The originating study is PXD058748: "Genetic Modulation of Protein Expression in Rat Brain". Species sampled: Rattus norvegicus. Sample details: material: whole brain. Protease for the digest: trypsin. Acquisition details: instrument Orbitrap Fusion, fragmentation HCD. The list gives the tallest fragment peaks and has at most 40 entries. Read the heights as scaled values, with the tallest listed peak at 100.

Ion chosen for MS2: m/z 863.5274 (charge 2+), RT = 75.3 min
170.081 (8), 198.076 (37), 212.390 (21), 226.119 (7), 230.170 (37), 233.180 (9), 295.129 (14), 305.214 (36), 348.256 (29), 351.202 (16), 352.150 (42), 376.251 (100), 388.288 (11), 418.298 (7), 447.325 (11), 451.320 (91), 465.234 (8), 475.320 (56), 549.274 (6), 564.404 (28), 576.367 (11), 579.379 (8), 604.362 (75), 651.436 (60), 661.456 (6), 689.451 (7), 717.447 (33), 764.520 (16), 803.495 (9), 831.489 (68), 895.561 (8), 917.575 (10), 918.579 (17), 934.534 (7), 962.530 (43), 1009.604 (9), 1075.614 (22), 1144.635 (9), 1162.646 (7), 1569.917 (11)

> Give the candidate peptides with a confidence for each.
(tmtpro)-AVELNMISLK(tmtpro)
Estimated probability: 0.99

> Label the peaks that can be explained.
  305.214 tag ion
  348.256 a1
  376.251 b1
  447.325 a2
  451.320 y1
  475.320 b2
  564.404 y2
  576.367 a3
  604.362 b3
  651.436 y3
  689.451 a4
  717.447 b4
  764.520 y4
  803.495 a5
  831.489 b5
  895.561 y5
  934.534 a6
  962.530 b6
  1009.604 y6
  1075.614 b7
  1144.635 b8-H2O
  1162.646 b8

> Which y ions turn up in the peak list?
y1, y2, y3, y4, y5 and y6.

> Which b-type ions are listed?
b1, b2, b3, b4, b5, b6, b7 and b8.

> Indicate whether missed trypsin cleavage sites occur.
No missed cleavages.